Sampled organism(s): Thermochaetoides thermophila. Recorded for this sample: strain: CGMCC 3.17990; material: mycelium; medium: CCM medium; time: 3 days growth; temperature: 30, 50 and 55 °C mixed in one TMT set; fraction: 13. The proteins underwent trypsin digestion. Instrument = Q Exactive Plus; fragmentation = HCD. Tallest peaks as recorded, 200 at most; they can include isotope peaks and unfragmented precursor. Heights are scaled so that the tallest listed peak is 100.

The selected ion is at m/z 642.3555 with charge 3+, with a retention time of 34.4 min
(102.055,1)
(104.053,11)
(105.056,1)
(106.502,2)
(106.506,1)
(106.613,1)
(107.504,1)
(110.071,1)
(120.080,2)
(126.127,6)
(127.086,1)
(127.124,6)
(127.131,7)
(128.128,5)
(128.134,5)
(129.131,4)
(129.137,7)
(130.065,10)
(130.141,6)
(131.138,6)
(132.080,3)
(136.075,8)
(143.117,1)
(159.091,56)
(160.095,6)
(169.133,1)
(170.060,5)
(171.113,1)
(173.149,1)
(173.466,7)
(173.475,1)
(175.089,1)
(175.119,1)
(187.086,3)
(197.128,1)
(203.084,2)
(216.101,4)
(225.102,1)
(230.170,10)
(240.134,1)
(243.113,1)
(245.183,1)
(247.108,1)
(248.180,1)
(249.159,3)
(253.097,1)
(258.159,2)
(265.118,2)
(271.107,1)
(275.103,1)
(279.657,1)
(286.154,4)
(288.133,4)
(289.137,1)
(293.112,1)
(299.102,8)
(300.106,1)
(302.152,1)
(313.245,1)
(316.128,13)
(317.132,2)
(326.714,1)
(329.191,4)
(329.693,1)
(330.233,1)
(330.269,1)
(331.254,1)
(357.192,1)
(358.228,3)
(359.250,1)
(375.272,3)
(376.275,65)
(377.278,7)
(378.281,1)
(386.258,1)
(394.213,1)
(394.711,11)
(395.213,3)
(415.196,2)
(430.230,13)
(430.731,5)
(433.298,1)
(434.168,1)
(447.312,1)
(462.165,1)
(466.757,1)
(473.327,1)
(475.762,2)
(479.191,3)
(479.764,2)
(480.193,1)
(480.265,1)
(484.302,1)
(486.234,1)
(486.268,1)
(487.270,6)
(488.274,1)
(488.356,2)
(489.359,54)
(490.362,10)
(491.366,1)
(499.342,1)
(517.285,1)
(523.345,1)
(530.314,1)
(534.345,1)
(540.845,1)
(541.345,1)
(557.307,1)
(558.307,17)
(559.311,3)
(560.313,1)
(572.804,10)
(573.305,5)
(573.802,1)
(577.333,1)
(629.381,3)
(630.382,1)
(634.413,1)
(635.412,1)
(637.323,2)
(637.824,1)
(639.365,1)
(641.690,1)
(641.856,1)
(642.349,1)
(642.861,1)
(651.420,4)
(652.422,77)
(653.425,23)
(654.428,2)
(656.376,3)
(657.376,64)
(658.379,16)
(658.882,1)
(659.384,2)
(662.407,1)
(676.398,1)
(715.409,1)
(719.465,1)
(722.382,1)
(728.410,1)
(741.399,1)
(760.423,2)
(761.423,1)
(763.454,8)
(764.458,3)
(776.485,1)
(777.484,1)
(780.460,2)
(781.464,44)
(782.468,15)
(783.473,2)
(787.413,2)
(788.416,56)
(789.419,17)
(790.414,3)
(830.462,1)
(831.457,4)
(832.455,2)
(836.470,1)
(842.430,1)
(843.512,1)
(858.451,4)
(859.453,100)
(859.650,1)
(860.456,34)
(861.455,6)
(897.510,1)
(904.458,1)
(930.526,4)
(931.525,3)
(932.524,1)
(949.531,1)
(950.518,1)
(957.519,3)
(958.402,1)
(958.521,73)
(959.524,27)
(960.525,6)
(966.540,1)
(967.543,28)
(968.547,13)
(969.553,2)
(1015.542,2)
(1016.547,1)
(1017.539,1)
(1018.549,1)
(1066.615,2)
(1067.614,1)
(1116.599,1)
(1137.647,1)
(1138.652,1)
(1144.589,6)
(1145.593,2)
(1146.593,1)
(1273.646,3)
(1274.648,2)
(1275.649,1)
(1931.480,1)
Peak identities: 376.275 y1 +K[TMT6plex], 489.359 y2 +I, 245.183 y2^2, 652.422 y3 +Y, 326.714 y3^2, 781.464 y4 +E, 967.543 y5 +W, 1066.615 y6 +V, 1137.647 y7 +A, 358.228 b1 +[TMT6plex]-Q, 487.270 b2 +E, 558.307 b3 +A, 657.376 b4 +V, 788.416 b5 +M, 859.453 b6 +A, 958.521 b7 +V, 1273.646 b9 +WE, 359.250 y1-NH3, 634.413 y3-H2O, 763.454 y4-H2O, 949.531 y5-H2O, 950.518 y5-NH3, 475.762 y5-NH3^2, 639.365 b4-H2O, 842.430 b6-NH3, 330.233 a1, 530.314 a3, 629.381 a4, 760.423 a5, 831.457 a6, 930.526 a7, 143.117 AV-CO internal, 171.113 AV internal, 175.089 MA-CO internal, 203.084 MA internal, 258.159 VW-CO internal, 265.118 EY-CO internal, 275.103 EY-H2O internal, 286.154 VW internal, 288.133 WE-CO internal, 293.112 EY internal, 302.152 AVM internal, 316.128 WE internal, 357.192 AVW internal, 415.196 VWE internal, 479.191 WEY internal, 486.234 AVWE internal, 102.055 immonium E, 104.053 immonium M, 136.075 immonium Y, 159.091 immonium W, 230.170 tag ion, 126.127 reporter ion, 127.124 reporter ion, 127.131 reporter ion, 128.128 reporter ion, 128.134 reporter ion, 129.131 reporter ion, 129.137 reporter ion, 130.141 reporter ion, 131.138 reporter ion, 105.056 immonium M M+1, 160.095 immonium W M+1, 289.137 WE-CO internal M+1, 317.132 WE internal M+1, 377.278 y1 M+1, 378.281 y1 M+2, 480.193 WEY internal M+1, 488.274 b2 M+1, 490.362 y2 M+1, 491.366 y2 M+2, 559.311 b3 M+1, 560.313 b3 M+2, 630.382 a4 M+1, 635.412 y3-H2O M+1, 653.425 y3 M+1, 654.428 y3 M+2, 658.379 b4 M+1, 659.384 b4 M+2, 761.423 a5 M+1, 764.458 y4-H2O M+1, 782.468 y4 M+1, 783.473 y4 M+2, 789.419 b5 M+1, 832.455 a6 M+1, 860.456 b6 M+1, 861.455 b6 M+2, 931.525 a7 M+1, 932.524 a7 M+2, 959.524 b7 M+1, 960.525 b7 M+2, 968.547 y5 M+1, 969.553 y5 M+2, 1067.614 y6 M+1, 1138.652 y7 M+1, 1274.648 b9 M+1, 1275.649 b9 M+2
Sequence: [TMT6plex]-QEAVMAVWEYIK[TMT6plex]
Estimated probability: 0.99
Molecular formula: C84[13C]8H143N17[15N]2O23S
Calculated monoisotopic mass: 1924.0534 Da
Precursor mass error: -4.5 ppm
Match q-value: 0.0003
Protein's organism: Chaetomium thermophilum
Measured neutral mass: 1924.045 Da